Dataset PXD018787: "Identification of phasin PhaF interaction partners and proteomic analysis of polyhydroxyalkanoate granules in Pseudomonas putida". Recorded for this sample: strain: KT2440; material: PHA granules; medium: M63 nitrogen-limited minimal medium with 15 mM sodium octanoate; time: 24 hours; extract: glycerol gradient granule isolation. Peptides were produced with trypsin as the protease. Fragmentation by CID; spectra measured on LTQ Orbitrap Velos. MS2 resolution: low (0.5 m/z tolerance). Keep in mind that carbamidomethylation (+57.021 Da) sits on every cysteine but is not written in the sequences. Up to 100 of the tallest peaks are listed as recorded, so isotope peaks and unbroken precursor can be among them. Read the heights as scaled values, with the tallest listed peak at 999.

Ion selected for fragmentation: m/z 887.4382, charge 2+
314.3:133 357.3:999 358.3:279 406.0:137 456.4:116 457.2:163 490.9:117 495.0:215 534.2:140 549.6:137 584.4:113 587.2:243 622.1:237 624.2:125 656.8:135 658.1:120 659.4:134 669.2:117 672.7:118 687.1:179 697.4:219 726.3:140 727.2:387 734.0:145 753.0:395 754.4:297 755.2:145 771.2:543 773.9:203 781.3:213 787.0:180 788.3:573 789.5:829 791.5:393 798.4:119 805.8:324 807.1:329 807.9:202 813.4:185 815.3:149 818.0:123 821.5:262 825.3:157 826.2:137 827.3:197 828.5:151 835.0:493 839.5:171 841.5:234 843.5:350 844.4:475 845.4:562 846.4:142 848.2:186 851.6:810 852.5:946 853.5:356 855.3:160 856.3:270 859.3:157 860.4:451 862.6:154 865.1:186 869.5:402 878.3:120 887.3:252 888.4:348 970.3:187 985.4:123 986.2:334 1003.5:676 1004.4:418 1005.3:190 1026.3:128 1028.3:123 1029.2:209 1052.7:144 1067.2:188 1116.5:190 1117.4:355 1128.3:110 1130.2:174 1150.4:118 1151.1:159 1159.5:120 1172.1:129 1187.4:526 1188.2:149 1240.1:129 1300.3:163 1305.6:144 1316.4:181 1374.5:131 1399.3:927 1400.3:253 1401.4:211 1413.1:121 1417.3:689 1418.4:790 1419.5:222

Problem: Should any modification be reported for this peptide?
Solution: Modified: yes (oxidation on M14).

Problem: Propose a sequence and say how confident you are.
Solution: GGAASGGEALNTGM[Oxidation]GAVPLK
Reliability: 0.99

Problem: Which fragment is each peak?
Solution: 357.3 (y3), 358.3 (y3 isotope), 584.4 (y6), 587.2 (b8), 658.1 (b9), 771.2 (b10), 788.3 (y8), 878.3 (precursor-H2O^2+), 985.4 (y10-H2O), 986.2 (b12), 1003.5 (y10), 1004.4 (y10 isotope), 1026.3 (b13-NH3), 1116.5 (y11), 1187.4 (y12), 1316.4 (y13), 1417.3 (b17)

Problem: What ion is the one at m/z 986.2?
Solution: m/z 986.2 = b12; the first 12 residues (GGAASGGEALNT), charge 1+.